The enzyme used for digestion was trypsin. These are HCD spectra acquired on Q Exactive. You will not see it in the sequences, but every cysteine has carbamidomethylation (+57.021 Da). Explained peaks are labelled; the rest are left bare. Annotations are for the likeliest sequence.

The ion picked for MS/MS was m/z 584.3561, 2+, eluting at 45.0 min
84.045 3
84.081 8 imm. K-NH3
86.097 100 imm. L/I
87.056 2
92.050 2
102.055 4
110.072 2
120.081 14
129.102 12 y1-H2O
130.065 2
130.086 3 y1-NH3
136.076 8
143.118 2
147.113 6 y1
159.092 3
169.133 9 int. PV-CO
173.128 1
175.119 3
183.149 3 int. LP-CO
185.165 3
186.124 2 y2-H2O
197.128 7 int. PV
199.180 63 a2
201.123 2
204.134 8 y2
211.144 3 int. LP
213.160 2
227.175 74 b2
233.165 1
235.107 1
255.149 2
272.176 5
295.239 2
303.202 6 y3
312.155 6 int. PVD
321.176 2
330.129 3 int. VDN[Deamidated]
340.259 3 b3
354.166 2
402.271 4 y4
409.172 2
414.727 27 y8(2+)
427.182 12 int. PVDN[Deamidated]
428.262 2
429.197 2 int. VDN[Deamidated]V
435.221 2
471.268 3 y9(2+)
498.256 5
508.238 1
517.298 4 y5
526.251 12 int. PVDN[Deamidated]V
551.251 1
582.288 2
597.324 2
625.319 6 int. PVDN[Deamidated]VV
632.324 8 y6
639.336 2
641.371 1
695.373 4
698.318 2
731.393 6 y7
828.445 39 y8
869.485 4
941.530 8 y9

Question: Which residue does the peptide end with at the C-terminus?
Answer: K = lysine.

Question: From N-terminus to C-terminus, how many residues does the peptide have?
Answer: Length: 11 residues.

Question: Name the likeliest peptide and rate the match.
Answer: LLLPVDN[Deamidated]VVGK
P(correct): 99%
Close rivals: none

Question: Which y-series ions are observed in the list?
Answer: y1, y2, y3, y4, y5, y6, y7, y8 and y9.

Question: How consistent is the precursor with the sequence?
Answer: m/z calculated: 584.3528. Resulting error: +5.6 ppm.